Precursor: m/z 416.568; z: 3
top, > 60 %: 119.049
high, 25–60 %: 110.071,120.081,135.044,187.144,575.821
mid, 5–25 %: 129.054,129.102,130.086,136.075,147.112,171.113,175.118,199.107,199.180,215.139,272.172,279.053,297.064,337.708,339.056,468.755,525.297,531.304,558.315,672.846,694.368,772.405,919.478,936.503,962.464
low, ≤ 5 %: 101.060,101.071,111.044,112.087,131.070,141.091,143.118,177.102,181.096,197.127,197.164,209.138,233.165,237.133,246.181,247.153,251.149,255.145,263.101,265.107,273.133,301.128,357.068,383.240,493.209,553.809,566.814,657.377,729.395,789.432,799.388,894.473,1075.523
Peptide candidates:
* PTIFDVFRPR (prob. 0.99)
Modified residues: none
Explained intensity: 32%
Backbone bonds with an ion: 7 of 9
From protein: LD22662p (SNF4Agamma, Q9VDD2)
Residues: 681-690
Protein's organism: Drosophila melanogaster
Measured neutral mass: 1246.682 Da
Annotated peaks:
immonium R-NH3 112.087
immonium F 120.081
a2 171.113
y1 175.118
b2-H2O 181.096
b2 199.107
y2-NH3 255.145
y2 272.172
y5^2 337.708
y7^2 468.755
y8^2 525.297
y4-NH3 558.315
y9-H2O^2 566.814
y9^2 575.821
y5-NH3 657.377
y6-NH3 772.405
y6 789.432
y7-NH3 919.478
y7 936.503

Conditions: Taxon: Drosophila melanogaster. The enzyme used for digestion was trypsin. MS/MS on Q Exactive, fragmentation by HCD.